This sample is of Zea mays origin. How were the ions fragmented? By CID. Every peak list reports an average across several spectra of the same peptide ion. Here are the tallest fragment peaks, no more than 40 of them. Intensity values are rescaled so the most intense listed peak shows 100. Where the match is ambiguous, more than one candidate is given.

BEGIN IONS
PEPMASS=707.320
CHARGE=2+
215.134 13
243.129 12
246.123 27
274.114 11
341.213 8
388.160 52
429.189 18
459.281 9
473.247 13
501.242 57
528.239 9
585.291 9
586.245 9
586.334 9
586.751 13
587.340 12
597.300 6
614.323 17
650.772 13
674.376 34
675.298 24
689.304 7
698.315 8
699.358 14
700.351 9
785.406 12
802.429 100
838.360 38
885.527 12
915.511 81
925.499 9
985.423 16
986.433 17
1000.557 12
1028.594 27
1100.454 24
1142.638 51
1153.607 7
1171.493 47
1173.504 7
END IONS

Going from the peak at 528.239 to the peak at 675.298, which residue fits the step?
With a residue mass of 147.068, phenylalanine (F) matches the gap of 147.059.

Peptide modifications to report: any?
No.

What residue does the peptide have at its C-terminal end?
Lysine (K).

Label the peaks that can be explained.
[(528.239, "y4"), (675.298, "y5 +F"), (838.360, "y6 +Y"), (985.423, "y7 +F"), (1100.454, "y8 +D"), (1171.493, "y9 +A"), (586.245, "y9 2+"), (650.772, "y10 2+ +E"), (243.129, "b2 +LE"), (429.189, "b4 +AD"), (215.134, "a2"), (698.315, "parent-H2O 2+"), (986.433, "y7 M+1")]

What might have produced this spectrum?
LEADFYFEHDK
How sure: 0.99

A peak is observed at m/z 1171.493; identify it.
The ion observed at m/z 1171.493 is y9. It represents the last 9 residues (ADFYFEHDK), charge 1+.

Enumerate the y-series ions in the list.
y4, y5, y6, y7, y8, y9 and y10.

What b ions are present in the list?
b2 and b4.